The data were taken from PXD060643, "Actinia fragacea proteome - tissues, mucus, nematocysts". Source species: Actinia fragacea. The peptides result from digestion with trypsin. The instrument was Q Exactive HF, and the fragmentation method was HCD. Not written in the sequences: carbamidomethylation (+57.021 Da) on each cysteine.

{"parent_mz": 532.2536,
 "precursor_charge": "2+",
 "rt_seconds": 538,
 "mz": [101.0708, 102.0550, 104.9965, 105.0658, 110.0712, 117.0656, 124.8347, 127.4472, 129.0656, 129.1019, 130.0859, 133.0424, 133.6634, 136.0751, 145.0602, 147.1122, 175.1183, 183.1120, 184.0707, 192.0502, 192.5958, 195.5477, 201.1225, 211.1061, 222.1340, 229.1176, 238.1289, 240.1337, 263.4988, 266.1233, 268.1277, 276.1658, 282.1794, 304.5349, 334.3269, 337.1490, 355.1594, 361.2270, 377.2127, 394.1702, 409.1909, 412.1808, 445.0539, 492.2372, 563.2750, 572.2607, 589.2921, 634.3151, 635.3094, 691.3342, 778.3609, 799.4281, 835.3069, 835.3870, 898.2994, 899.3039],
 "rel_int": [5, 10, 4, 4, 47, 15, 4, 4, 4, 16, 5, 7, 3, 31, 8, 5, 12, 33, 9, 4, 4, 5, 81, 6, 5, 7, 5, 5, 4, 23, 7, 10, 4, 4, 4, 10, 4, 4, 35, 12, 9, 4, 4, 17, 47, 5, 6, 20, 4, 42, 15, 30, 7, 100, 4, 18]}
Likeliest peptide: EVGSGAADTTR - 99%
Elemental formula: C41H70N14O19; Matched intensity: 58%; Cleavages seen: 9 of 10; Precursor neutral mass: 1062.493 Da; Specificity: one end was not made by the enzyme; Residues the ladder does not order: E1-V2
Peak labels: 101.07 GA-CO internal, 102.06 a1, 117.07 GS-CO internal, 129.07 GA internal, 145.06 GS internal, 175.12 y1, 201.12 a2, 211.11 b2-H2O, 229.12 b2, 268.13 b3-H2O, 276.17 y2, 355.16 b4-H2O, 377.21 y3, 409.19 y9-H2O++, 412.18 b5-H2O, 492.24 y4, 563.28 y5, 572.26 b7, 634.32 y6, 691.33 y7, 778.36 y8, 835.39 y9